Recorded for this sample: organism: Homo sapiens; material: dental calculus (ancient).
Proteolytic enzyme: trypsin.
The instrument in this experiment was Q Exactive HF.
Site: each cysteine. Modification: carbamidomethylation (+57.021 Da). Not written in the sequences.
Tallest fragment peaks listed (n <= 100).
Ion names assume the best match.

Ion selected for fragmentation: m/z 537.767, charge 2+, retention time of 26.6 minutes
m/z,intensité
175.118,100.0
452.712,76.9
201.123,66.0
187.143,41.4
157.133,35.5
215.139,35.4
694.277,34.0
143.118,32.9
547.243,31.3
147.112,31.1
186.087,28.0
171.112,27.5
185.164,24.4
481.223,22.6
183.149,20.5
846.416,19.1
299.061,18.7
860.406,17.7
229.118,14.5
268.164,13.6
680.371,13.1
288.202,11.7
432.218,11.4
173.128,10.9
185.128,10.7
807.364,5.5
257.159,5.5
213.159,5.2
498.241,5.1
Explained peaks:
143.118 → a2
171.112 → b2
175.118 → y1
268.164 → b3
432.218 → y4
452.712 → y8²⁺
481.223 → y9²⁺
547.243 → y5
694.277 → y6
807.364 → y7
Leading candidate: LGPLM[+15.9949]DAAN[+0.9840]R
Assignment confidence: confident
Molecular formula: C44H75N13O16S | Theoretical neutral mass: 1073.5175 Da | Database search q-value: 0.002 | Neutral mass: 1073.519 Da